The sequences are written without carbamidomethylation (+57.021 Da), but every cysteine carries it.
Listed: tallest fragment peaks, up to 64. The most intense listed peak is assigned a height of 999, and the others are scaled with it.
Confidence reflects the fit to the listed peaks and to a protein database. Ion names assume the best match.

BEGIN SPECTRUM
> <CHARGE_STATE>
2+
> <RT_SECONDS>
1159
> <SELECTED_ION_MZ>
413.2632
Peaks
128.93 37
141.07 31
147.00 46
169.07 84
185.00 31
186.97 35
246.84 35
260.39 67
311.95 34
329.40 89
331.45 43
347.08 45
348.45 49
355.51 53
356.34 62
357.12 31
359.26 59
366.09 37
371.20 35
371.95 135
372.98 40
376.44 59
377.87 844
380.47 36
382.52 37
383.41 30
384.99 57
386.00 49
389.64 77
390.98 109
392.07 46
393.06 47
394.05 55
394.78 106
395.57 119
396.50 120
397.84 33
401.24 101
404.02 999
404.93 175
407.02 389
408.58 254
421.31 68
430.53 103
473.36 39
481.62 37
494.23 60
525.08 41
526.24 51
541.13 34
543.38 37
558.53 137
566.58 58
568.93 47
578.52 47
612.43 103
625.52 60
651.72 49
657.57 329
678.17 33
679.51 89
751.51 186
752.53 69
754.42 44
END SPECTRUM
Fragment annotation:
- 260.39: y2 +IK
- 430.53: y4 +AV
- 558.53: y5 +Q
- 657.57: y6 +V
- 329.40: y6^2
- 377.87: y7^2 +P
- 396.50: b4
- 566.58: b6 +AV
- 679.51: b7 +I
- 404.02: p-H2O^2
Best hit: APVQAVIK 99%
Modified residues: none
Chemical formula: C38H68N10O10
Error: -0.2 ppm
Share of listed intensity explained: 43%
Measured neutral mass: 824.512 Da

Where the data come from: Experimental condition: organism: Glycine max (soybean). The digesting enzyme was trypsin. Analysis was carried out on LTQ Orbitrap. Low-resolution MS/MS; allow 0.5 m/z on fragment masses.